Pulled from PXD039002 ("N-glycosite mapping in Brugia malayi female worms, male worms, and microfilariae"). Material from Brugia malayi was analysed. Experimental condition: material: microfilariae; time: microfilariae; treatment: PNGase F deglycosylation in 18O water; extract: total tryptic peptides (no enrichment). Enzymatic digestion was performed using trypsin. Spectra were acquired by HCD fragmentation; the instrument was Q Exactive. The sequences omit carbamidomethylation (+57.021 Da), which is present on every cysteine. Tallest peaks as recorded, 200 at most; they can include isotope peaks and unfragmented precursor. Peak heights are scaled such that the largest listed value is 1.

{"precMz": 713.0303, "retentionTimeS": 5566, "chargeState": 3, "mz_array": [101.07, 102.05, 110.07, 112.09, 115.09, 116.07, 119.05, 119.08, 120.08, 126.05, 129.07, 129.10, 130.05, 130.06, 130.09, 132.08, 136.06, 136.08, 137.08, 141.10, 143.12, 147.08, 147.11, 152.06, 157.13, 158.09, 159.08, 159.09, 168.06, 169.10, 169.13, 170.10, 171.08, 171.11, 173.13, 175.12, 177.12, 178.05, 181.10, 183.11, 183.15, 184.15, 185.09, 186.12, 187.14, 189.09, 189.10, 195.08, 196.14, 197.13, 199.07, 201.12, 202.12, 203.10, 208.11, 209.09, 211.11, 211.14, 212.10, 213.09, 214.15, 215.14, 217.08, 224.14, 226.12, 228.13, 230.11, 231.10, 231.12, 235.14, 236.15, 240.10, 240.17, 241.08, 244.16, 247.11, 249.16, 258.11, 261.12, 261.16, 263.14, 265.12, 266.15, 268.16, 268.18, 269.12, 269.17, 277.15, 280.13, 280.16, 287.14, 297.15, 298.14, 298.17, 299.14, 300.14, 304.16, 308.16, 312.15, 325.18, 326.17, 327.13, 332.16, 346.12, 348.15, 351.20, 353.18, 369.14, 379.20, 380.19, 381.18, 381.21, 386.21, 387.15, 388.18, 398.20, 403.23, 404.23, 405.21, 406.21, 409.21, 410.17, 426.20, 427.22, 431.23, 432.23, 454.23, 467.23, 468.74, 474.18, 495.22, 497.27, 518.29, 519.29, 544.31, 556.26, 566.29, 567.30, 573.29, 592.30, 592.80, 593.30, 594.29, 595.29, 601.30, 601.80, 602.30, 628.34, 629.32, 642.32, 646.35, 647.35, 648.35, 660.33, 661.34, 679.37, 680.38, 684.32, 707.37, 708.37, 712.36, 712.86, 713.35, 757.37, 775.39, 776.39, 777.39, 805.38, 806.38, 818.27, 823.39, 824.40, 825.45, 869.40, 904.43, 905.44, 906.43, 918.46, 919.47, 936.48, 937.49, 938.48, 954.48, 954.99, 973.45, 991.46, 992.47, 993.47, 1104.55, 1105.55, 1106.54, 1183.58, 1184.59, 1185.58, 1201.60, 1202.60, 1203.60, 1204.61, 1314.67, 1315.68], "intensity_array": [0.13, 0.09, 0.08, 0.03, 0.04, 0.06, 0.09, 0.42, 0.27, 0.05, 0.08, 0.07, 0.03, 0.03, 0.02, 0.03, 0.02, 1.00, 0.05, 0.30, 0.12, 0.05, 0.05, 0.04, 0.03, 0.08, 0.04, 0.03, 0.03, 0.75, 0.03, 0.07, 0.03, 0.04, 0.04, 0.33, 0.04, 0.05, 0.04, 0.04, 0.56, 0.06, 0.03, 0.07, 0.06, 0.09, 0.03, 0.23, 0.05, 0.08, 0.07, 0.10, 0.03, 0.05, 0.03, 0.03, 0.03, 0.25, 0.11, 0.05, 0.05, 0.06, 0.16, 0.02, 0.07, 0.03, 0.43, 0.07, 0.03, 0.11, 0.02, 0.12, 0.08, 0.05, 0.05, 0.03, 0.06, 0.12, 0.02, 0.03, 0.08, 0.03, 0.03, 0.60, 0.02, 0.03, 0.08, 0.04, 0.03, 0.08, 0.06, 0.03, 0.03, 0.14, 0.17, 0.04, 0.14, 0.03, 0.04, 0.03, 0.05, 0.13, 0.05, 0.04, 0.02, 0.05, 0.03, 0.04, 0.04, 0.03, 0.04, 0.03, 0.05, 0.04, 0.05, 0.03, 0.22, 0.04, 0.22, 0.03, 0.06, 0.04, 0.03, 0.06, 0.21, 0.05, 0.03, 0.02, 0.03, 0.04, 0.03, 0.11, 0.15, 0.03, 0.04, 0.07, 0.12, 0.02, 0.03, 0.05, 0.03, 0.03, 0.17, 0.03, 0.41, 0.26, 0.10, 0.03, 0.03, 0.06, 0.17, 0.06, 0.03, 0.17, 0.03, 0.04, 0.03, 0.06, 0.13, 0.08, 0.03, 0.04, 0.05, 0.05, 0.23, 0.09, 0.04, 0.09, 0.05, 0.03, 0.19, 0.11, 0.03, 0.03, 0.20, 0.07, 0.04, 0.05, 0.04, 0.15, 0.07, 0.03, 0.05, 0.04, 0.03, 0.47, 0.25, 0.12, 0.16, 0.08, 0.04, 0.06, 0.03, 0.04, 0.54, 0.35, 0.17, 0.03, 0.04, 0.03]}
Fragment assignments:
* 175.12 = y1 +R
* 304.16 = y2 +E
* 405.21 = y3 +T
* 518.29 = y4 +I
* 646.35 = y5 +Q
* 775.39 = y6 +E
* 904.43 = y7 +E
* 991.46 = y8 +S
* 1104.55 = y9 +L
* 1201.60 = y10 +P
* 601.30 = y10^2+
* 1314.67 = y11 +L
* 954.48 = y16^2+
* 230.11 = b2 +TQ
* 398.20 = b4 +PA
* 497.27 = b5 +V
* 660.33 = b6 +Y
* 823.39 = b7 +Y
* 936.48 = b8 +L
* 158.09 = y1-NH3
* 287.14 = y2-NH3
* 388.18 = y3-NH3
* 628.34 = y5-H2O
* 629.32 = y5-NH3
* 757.37 = y6-H2O
* 379.20 = y6-H2O^2+
* 973.45 = y8-H2O
* 1183.58 = y10-H2O
* 592.30 = y10-H2O^2+
* 212.10 = b2-H2O
* 213.09 = b2-NH3
* 380.19 = b4-H2O
* 381.18 = b4-NH3
* 642.32 = b6-H2O
* 805.38 = b7-H2O
* 918.46 = b8-H2O
* 202.12 = a2
* 141.10 = internal PA-CO
* 143.12 = internal AV-CO
* 169.10 = internal PA
* 171.11 = internal AV
* 173.13 = internal LS-CO
* 183.11 = internal LS-H2O
* 183.15 = internal LP-CO
* 187.14 = internal IT-CO
* 189.09 = internal SE-CO
* 197.13 = internal IT-H2O
* 199.07 = internal SE-H2O
* 201.12 = internal LS
* 203.10 = internal TE-CO
* 211.14 = internal LP
* 215.14 = internal IT
* 217.08 = internal SE
* 226.12 = internal QP
* 231.10 = internal TE
* 235.14 = internal VY-CO
* 240.10 = internal EQ-H2O
* 249.16 = internal YL-CO
* 258.11 = internal EQ
* 263.14 = internal VY
* 268.16 = internal PAV
* 277.15 = internal YL
* 280.16 = internal PLS-H2O
* 297.15 = internal QPA
* 298.17 = internal PLS
* 299.14 = internal YY-CO
* 327.13 = internal YY
* 346.12 = internal SEE
* 369.14 = internal EEQ-H2O
* 387.15 = internal EEQ
* 426.20 = internal VYY
* 427.22 = internal PLSE
* 431.23 = internal PAVY
* 474.18 = internal SEEQ
* 556.26 = internal PLSEE
* 594.29 = internal PAVYY
* 684.32 = internal PLSEEQ
* 707.37 = internal PAVYYL
* 101.07 = Q immonium
* 102.05 = E immonium
* 112.09 = R-NH3 immonium
* 136.08 = Y immonium
* 137.08 = Y immonium iso1
* 170.10 = internal PA iso1
* 184.15 = internal LP-CO iso1
* 231.12 = b2 iso1
* 236.15 = internal VY-CO iso1
* 269.17 = internal PAV iso1
* 300.14 = internal YY-CO iso1
* 406.21 = y3 iso1
* 432.23 = internal PAVY iso1
* 519.29 = y4 iso1
* 592.80 = y10-H2O^2+ iso1
* 593.30 = y10-H2O^2+ iso2
* 595.29 = internal PAVYY iso1
* 601.80 = y10^2+ iso1
* 602.30 = y10^2+ iso2
* 647.35 = y5 iso1
* 648.35 = y5 iso2
* 661.34 = b6 iso1
* 708.37 = internal PAVYYL iso1
* 776.39 = y6 iso1
* 777.39 = y6 iso2
* 806.38 = b7-H2O iso1
* 824.40 = b7 iso1
* 905.44 = y7 iso1
* 906.43 = y7 iso2
* 919.47 = b8-H2O iso1
* 937.49 = b8 iso1
* 938.48 = b8 iso2
* 954.99 = y16^2+ iso1
* 992.47 = y8 iso1
* 993.47 = y8 iso2
* 1105.55 = y9 iso1
* 1106.54 = y9 iso2
* 1184.59 = y10-H2O iso1
* 1185.58 = y10-H2O iso2
* 1202.60 = y10 iso1
* 1203.60 = y10 iso2
* 1204.61 = y10 iso3
* 1315.68 = y11 iso1
Peptide: TQPAVYYLPLSEEQITER (confident, 99%)
Formula: C96H149N23O32 | Precursor mass error: -2.3 ppm | Intensity explained: 78% | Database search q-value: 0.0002 | Protein match: BMA-ACIN-1, isoform a (bma-acin-1, A0A1I9G7E2) | Location: 681-698 | Measured neutral mass: 2136.069 Da | Order not shown by the fragments: T1-Q2, P3-A4